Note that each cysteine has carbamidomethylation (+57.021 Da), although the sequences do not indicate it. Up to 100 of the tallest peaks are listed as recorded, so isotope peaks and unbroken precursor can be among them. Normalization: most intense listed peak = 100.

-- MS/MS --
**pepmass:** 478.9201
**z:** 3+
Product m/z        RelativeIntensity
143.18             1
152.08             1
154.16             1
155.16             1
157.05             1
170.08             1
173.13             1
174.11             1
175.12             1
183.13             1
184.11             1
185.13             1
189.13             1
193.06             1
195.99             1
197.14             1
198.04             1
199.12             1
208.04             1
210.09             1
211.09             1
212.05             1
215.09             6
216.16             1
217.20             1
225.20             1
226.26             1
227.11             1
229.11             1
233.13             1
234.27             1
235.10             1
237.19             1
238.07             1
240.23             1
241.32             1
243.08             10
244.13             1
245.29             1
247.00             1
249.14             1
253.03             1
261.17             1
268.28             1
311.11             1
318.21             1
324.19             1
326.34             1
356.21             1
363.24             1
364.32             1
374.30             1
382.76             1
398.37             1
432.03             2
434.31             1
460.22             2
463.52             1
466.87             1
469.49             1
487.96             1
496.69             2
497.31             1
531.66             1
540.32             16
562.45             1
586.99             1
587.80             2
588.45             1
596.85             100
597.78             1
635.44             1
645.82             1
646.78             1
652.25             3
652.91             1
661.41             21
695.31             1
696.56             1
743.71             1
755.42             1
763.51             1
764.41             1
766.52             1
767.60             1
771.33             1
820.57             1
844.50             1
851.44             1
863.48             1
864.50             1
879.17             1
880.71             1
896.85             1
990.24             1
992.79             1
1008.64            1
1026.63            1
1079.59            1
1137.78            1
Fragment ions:
m/z 215.09: a(2)+
m/z 243.08: b(2)+
m/z 540.32: y(9)++
m/z 596.85: y(10)++
m/z 652.25: y(11)-H2O++
m/z 661.41: y(11)++
Assignment: IELSEVEHALER[+10.0083] 99%
Formula: C55[13C]6H101N13[15N]4O22 | Precursor error: -0.4 ppm | Share of listed intensity explained: 82% | Bond coverage: 3 of 11 | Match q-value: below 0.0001 | Protein match: Putative long chain fatty acid-CoA ligase VraA (NWMN_0123, A0A0H3K687) | Taxon: Staphylococcus aureus | Order taken from the database: S4-R12

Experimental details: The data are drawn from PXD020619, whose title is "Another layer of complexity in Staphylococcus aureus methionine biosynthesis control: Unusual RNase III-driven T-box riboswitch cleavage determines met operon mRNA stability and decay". This one is from Staphylococcus aureus subsp. aureus str. Newman. Sample details: strain: Newman; material: cells; medium: chemically defined medium without methionine; treatment: methionine addition after methionine deprivation; dose: 10 mM methionine. Protease for the digest: trypsin. Fragment tolerance: 0.5 m/z.